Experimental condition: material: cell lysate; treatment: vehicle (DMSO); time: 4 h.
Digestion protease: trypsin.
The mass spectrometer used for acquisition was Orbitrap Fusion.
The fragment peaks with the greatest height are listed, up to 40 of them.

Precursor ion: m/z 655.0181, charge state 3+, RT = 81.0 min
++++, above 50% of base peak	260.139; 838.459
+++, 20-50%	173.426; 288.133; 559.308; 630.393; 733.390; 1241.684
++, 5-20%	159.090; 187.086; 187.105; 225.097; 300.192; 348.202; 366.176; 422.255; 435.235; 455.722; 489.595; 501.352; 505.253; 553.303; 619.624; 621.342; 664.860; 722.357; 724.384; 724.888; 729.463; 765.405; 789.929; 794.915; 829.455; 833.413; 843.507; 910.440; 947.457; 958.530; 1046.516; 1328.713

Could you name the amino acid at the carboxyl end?
K, lysine.

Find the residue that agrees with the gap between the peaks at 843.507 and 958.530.
Taking the difference yields 115.023, in agreement with aspartate (D), residue mass 115.027.

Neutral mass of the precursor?
From (m/z − 1.00728) × 3 we get 1962.032 Da.

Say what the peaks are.
y15^2 (838.46); a2 (260.14); y5 (630.39); b2 (288.13); y15^3 (559.31); y11 (1241.68); y13^2 (733.39); y15-18^2 (829.46); y11^2 (621.34); y12 (1328.71); y13-18^2 isotope (724.89); int PLHS (435.24); y4 (501.35); y12^2 (664.86); int PLH (348.20); y7 (843.51); y13-18^2 (724.38); y8 (958.53); y14^2 (789.93); int HS (225.10); imm(W) (159.09); y7^2 (422.26); b6 (722.36); y6 (729.46); int SV (187.11)

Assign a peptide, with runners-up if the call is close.
TWPLHSPSVDNVEVVRK
Estimated probability: 99%
Also possible: nothing close